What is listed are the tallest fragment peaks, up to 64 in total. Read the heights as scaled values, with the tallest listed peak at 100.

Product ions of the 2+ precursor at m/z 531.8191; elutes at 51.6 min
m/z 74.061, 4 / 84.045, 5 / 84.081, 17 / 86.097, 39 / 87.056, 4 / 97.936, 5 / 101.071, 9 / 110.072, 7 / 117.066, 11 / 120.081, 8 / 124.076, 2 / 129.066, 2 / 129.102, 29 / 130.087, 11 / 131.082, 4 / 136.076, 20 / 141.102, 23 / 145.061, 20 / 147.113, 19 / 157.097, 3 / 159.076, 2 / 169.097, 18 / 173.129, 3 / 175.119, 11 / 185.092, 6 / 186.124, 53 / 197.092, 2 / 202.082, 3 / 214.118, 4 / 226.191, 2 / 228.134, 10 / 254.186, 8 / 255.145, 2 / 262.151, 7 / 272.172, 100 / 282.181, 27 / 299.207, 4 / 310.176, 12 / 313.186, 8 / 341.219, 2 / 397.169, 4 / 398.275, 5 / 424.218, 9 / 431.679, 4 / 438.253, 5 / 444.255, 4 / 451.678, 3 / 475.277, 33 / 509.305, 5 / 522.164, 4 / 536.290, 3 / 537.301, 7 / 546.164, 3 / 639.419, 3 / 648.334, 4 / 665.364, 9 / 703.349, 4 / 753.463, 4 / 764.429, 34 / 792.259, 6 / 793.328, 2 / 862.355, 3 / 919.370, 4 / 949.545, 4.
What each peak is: imm L/I = 86.097, y6 = 764.429, y7²⁺ = 475.277, y1-H2O = 129.102, b2-NH3 = 282.181, imm Y = 136.076, y1 = 147.113, imm K-NH3 = 84.081, y2 = 310.176, y1-NH3 = 130.087, y5 = 665.364, y3 = 424.218, imm Q = 101.071, y4 = 537.301, imm Q-NH3 = 84.045, b3 = 398.275, b4-NH3 = 509.305, b2 = 299.207, imm N = 87.056, y5-NH3 = 648.334, b6 = 753.463, y7 = 949.545, b5 = 639.419, int(VQI) = 341.219
Leading candidate: IK[Carbamidomethyl]VQINYK, probability 90%
Formula: C49H83N13O13 | Theoretical neutral mass: 1061.6233 Da | Intensity explained: 46% | Bond coverage: 7 of 7 | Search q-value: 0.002 | Species: Nematostella vectensis | Measured neutral mass: 1061.624 Da | Order not shown by the fragments: none

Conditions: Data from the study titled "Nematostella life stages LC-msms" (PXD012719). Source organism: Nematostella vectensis. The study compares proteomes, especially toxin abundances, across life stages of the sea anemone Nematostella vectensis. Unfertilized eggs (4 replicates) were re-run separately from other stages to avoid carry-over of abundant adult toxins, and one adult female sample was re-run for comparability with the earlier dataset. Peptides were produced with trypsin as the protease. Fragmentation by HCD; spectra measured on Q Exactive.